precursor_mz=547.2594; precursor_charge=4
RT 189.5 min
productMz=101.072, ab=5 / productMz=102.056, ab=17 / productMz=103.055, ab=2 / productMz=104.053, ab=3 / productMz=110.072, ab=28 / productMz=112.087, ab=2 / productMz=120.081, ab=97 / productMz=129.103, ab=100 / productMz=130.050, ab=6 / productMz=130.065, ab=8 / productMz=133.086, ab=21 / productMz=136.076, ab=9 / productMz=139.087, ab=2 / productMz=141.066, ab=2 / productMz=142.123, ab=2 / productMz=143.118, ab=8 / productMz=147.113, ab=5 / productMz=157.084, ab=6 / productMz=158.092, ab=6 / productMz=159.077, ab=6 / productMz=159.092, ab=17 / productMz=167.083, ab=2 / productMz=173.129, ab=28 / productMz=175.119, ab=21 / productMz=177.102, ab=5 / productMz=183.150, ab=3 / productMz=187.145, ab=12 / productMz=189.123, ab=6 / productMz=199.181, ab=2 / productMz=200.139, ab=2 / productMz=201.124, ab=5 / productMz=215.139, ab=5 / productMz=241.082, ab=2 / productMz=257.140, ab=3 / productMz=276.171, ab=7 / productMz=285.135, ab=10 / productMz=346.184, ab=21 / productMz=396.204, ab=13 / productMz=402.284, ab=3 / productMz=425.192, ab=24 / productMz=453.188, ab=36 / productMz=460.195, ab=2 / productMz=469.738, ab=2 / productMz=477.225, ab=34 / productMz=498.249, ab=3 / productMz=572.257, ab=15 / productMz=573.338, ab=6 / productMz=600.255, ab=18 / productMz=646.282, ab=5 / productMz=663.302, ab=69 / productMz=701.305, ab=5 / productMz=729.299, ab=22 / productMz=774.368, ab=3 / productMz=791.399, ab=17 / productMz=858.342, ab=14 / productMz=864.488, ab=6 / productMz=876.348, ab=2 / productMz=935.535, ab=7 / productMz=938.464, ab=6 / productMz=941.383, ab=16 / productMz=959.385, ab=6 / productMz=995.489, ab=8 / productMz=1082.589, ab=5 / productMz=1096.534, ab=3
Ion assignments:
y_1 +R 175.12
y_3 +GN 346.18
y_4 +M 477.23
y_5 +W 663.30
y_6 +K 791.40
y_6 2+ 396.20
y_7 +F 938.46
y_7 2+ 469.74
y_8 +G 995.49
y_8 2+ 498.25
y_9 +T 1096.53
b_7 876.35
y_1-NH3 158.09
y_4-NH3 460.20
y_5-NH3 646.28
y_6-NH3 774.37
b_4-H2O 453.19
b_5-H2O 600.26
b_6-H2O 729.30
b_7-H2O 858.34
b_8-H2O 959.39
a_1 102.06
a_2 159.08
int(TL-CO) 187.15
int(TL) 215.14
int(FH-CO) 257.14
int(FK) 276.17
int(FH) 285.14
Imm-M 104.05
Imm-H 110.07
Imm-R-NH3 112.09
Imm-F 120.08
Imm-W 159.09
Interpretation: EGFHFEETLTGFKWMGNR
Confidence: 99%
Runners-up: none found
Share of listed intensity explained: 62%; From protein: Phosphopentomutase (PGM2, Q96G03); Observed mass: 2185.008 Da

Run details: The biological material was derived from Homo sapiens. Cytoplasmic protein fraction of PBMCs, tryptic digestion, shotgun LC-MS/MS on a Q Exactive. Digestion of the proteins employed trypsin. The technique used to fragment the peptides was HCD.